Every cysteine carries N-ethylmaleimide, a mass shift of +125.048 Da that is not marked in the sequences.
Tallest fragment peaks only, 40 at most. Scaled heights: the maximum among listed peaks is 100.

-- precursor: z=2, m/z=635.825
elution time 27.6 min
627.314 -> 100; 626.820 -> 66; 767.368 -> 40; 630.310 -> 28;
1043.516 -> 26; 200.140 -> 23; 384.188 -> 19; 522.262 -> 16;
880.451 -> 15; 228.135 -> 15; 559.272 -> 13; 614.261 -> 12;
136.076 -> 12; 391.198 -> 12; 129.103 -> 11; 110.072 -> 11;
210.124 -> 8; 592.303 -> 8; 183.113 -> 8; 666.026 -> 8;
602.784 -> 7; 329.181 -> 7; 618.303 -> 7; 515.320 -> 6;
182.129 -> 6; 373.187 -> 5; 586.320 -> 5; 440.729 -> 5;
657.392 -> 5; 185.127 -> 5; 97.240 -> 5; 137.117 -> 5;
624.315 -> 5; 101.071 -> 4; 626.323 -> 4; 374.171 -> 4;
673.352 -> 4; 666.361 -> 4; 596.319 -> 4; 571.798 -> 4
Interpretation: QVYLHATEGSR(+10.01)
Confidence in the match: confident, 99%
PTMs: a heavy SILAC label on R11
Monoisotopic mass: 1269.6341 Da
Backbone bonds with an ion: 8 of 10
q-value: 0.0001
Measured neutral mass: 1269.635 Da
Fragment annotation:
m/z 185.127: y1 +R(+10.01)
m/z 329.181: y3 +GS
m/z 559.272: y5 +TE
m/z 630.310: y6 +A
m/z 767.368: y7 +H
m/z 384.188: y7++
m/z 880.451: y8 +L
m/z 440.729: y8++
m/z 1043.516: y9 +Y
m/z 522.262: y9++
m/z 571.798: y10++ +V
m/z 228.135: b2 +QV
m/z 391.198: b3 +Y
m/z 210.124: b2-H2O
m/z 373.187: b3-H2O
m/z 374.171: b3-NH3
m/z 624.315: b5-NH3
m/z 101.071: a1
m/z 200.140: a2
m/z 626.820: p-H2O++
m/z 627.314: p-NH3++
m/z 110.072: imm. H
m/z 136.076: imm. Y

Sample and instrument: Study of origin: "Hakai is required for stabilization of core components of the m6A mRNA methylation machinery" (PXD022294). Derived from Drosophila melanogaster. Sample details: strain: S2R+; material: cells; silac mix: Hakai knockdown (heavy) vs lacZ control knockdown (light), forward. The enzyme used for digestion was trypsin. Spectra from Q Exactive Plus, fragmentation method HCD.